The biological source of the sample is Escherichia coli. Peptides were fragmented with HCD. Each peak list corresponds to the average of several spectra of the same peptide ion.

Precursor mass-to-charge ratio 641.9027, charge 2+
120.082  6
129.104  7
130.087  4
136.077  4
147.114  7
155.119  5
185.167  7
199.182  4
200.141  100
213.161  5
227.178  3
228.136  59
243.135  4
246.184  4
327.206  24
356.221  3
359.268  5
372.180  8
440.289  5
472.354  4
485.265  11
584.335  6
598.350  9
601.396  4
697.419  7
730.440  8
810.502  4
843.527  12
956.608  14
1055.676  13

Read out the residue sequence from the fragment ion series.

Since the precursor at m/z 641.9027 has charge 2+, its neutral mass is 1281.791 Da.

The y-ion series, read from the C-terminus, with a start of 19.018 (water plus a proton):
y1 147.114: +128.096 = K
y2 246.184: +99.070 = V
y3 359.268: +113.084 = L/I
y4 472.354: +113.086 = L/I
y5 601.396: +129.042 = E
y6 730.440: +129.044 = E
y7 843.527: +113.087 = L/I
y8 956.608: +113.081 = L/I
y9 1055.676: +99.068 = V
Subtracting the last y ion from MH+: 227.12 = maybe A + R, or L/I + N, or Q + V; order not shown

Series: b; read from: N-terminus; start: a proton (1.007):
b2 228.136: +227.129 = maybe A + R, or L/I + N, or Q + V; order not shown
b3 327.206: +99.070 = V
b4 440.289: +113.083 = L/I

So far the sequence reads [gap 227.129]VLLEELLVK, with masses in place of the unread parts. Any L could be I.

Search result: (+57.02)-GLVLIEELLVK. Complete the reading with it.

The gap of 227.129 is (+57.02)-GL, calculated 227.127.
Total: 1281.791 Da calculated, 1281.791 Da from the precursor.

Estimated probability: 99%
Fragment ions:
129.104 → y1-H2O
130.087 → y1-NH3
147.114 → y1
185.167 → internal LV-CO
199.182 → internal LI-CO
200.141 → a2
213.161 → internal LV
227.178 → internal LI
228.136 → b2
243.135 → internal IE
246.184 → y2
327.206 → b3
356.221 → internal LIE
359.268 → y3
372.180 → internal IEE
440.289 → b4
472.354 → y4
485.265 → internal LIEE
601.396 → y5
730.440 → y6
843.527 → y7
956.608 → y8
1055.676 → y9